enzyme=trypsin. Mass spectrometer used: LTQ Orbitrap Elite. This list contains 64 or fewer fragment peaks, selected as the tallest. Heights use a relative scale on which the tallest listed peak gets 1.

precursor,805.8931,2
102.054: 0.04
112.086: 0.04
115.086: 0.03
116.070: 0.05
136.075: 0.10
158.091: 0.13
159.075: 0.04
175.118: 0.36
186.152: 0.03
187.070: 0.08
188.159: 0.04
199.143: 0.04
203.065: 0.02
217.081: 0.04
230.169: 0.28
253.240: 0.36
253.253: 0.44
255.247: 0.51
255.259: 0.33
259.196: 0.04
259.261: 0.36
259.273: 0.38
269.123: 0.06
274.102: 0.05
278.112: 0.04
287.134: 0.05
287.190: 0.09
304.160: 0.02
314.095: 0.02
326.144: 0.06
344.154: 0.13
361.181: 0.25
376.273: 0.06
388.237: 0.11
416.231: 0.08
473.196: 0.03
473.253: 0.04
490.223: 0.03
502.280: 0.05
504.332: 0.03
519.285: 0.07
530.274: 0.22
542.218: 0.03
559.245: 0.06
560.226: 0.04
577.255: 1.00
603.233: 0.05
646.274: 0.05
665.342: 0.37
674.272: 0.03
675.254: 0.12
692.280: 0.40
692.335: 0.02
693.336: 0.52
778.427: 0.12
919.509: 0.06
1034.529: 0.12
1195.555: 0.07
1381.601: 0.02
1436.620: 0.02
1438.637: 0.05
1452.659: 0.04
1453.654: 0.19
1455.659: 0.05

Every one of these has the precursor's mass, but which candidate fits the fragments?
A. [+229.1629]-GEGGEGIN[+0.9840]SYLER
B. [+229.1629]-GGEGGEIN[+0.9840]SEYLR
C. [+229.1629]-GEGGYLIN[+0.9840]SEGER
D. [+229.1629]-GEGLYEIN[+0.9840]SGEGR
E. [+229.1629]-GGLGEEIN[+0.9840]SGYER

Select C ([+229.1629]-GEGGYLIN[+0.9840]SEGER). Matched ions (b and y): 7 for A, 4 for B, 14 for C, 6 for D and 3 for E.

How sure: high, 99%
Fragment assignments: 102.054 = imm E, 112.086 = imm R-NH3, 136.075 = imm Y, 158.091 = y(1)-NH3, 159.075 = internal EG-CO, 175.118 = y(1), 187.070 = internal EG, 203.065 = internal N[+0.9840]S, 217.081 = internal SE, 230.169 = intact tag, 259.196 = a(1), 274.102 = internal SEG, 278.112 = internal GGY, 287.134 = y(2)-NH3, 287.190 = b(1), 304.160 = y(2), 344.154 = y(3)-NH3, 361.181 = y(3), 388.237 = a(2), 416.231 = b(2), 473.196 = y(4)-NH3, 473.253 = b(3), 490.223 = y(4), 502.280 = a(4), 530.274 = b(4), 559.245 = y(5)-H2O, 560.226 = y(5)-NH3, 577.255 = y(5), 665.342 = a(5), 674.272 = y(6)-H2O, 675.254 = y(6)-NH3, 692.280 = y(6), 693.336 = b(5), 919.509 = b(7), 1034.529 = b(8), 1195.555 = y(11)